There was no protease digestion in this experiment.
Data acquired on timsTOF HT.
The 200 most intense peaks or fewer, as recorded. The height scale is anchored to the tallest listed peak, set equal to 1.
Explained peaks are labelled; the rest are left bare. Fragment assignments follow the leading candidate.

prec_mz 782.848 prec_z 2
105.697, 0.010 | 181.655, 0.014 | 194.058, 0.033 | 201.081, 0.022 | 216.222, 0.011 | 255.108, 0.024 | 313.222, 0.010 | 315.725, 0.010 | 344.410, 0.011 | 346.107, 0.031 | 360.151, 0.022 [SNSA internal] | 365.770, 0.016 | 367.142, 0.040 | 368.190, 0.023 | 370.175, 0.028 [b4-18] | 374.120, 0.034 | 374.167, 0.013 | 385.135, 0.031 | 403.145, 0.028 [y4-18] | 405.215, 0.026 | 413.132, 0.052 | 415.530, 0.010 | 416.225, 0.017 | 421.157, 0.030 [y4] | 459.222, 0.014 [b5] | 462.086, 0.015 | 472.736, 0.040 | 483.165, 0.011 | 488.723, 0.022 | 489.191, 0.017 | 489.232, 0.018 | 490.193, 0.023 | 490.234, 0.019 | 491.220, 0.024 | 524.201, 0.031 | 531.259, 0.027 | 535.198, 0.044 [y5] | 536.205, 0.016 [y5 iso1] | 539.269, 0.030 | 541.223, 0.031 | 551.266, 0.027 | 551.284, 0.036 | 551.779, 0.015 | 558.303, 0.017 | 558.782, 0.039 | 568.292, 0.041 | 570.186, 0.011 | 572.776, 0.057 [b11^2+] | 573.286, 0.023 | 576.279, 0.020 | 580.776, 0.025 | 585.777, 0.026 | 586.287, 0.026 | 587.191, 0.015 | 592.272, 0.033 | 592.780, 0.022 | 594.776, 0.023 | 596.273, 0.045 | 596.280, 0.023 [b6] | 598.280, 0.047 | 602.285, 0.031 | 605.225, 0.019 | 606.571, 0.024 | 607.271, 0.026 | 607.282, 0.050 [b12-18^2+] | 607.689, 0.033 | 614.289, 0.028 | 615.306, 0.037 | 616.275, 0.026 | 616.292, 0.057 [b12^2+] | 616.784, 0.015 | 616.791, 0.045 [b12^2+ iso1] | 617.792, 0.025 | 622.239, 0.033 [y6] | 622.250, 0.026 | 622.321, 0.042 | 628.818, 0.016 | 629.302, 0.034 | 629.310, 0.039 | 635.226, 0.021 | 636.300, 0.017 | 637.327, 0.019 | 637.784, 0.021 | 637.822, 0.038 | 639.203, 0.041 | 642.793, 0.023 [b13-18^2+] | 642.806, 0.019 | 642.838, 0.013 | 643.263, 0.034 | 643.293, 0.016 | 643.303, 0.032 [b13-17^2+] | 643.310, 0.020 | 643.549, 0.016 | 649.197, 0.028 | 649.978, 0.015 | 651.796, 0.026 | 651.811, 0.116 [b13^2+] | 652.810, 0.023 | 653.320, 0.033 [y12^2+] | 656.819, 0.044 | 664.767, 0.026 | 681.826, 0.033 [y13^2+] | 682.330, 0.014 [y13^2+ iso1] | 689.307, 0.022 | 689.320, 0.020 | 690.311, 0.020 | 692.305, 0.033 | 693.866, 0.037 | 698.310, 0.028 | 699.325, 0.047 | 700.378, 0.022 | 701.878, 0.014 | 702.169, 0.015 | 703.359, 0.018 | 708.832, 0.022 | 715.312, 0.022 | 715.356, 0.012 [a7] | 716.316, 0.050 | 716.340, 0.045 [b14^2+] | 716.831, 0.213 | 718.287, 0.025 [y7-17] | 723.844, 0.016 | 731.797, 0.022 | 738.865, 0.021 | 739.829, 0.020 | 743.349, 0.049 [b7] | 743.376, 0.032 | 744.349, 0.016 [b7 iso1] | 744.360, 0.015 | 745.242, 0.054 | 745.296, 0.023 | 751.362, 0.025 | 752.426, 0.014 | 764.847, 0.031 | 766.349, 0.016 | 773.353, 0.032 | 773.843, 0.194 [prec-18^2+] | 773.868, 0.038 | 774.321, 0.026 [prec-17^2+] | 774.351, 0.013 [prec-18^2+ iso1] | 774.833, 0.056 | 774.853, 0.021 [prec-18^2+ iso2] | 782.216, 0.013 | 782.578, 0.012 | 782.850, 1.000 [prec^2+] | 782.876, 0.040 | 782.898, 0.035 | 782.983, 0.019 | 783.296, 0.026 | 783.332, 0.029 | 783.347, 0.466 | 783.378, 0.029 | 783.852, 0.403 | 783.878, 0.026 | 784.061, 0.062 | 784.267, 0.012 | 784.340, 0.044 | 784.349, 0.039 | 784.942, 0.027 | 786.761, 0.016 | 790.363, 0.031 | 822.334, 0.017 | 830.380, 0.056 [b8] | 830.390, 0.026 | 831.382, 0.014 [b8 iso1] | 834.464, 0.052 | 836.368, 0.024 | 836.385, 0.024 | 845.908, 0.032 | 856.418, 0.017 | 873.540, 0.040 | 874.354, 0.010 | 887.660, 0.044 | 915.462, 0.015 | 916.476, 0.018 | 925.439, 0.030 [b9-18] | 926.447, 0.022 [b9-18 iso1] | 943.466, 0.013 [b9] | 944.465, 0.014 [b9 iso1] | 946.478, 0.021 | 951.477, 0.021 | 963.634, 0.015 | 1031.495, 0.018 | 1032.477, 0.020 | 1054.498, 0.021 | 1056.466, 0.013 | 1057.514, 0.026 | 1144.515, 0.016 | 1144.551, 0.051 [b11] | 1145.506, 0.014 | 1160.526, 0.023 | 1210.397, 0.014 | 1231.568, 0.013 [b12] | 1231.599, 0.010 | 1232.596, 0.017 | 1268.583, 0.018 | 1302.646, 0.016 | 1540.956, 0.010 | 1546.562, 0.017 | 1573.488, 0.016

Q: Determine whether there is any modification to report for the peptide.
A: No, there is none to report.

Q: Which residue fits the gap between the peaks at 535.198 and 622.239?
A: With a residue mass of 87.032, serine (S) matches the gap of 87.041.

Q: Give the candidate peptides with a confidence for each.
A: SDGKAHFSISNSAED
Posterior probability: 99%